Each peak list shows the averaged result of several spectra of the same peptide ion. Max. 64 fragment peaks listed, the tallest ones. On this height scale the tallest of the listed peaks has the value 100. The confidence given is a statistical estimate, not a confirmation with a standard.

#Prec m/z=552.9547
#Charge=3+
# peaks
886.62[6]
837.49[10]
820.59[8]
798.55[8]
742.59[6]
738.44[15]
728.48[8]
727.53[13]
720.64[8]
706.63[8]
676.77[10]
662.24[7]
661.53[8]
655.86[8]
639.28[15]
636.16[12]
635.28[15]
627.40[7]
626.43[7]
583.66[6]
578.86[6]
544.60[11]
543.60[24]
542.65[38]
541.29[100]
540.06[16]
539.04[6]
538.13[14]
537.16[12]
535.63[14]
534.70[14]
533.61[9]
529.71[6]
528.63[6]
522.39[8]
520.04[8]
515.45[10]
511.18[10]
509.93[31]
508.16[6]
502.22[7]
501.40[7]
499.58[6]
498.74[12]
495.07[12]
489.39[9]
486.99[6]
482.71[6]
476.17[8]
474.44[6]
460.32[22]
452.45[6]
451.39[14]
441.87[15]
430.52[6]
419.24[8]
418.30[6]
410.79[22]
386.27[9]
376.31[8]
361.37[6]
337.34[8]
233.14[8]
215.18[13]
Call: (itraq8)-SASGNVVVYEGDR, probability 0.90
Bonds covered: 5 of 12 | Order taken from the database: S1-V6, G11-R13
Fragment ions: 476.17 (y4) | 639.28 (y5) | 738.44 (y6) | 837.49 (y7) | 419.24 (y7 2+) | 820.59 (b6) | 509.93 (b8 2+) | 655.86 (b10 2+) | 451.39 (b7-H2O 2+) | 522.39 (a3)

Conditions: The sample analysed here came from Arabidopsis thaliana. The technique used to fragment the peptides was CID. Fragment m/z values are accurate only to about 0.5.